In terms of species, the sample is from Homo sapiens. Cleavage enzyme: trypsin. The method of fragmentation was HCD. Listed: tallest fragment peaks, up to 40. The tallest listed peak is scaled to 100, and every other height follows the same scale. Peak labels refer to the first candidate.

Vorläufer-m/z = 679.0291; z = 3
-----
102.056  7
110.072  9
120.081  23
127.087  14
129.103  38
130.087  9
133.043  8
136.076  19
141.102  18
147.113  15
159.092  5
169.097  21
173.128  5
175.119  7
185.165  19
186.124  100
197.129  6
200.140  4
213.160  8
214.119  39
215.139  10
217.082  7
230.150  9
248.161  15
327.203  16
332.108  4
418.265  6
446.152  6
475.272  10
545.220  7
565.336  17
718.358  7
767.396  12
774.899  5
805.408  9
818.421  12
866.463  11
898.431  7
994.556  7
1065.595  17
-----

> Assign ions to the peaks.
y1 +K = 147.113, y2 +T = 248.161, y4 +GL = 418.265, y5 +F = 565.336, y7 +SD = 767.396, y8 +V = 866.463, y9 +K = 994.556, y10 +A = 1065.595, y15++ = 805.408, b2 +NV = 214.119, b3 +L = 327.203, y1-H2O = 129.103, y1-NH3 = 130.087, y2-H2O = 230.150, a2 = 186.124, VL-CO internal = 185.165, LT-H2O internal = 197.129, AK internal = 200.140, VL internal = 213.160, LT internal = 215.139, SE internal = 217.082, SED internal = 332.108, SEDN internal = 446.152, imm E = 102.056, imm F = 120.081

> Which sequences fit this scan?
NVLVSEDNVAKVSDFGLTK
Est. probability: 99%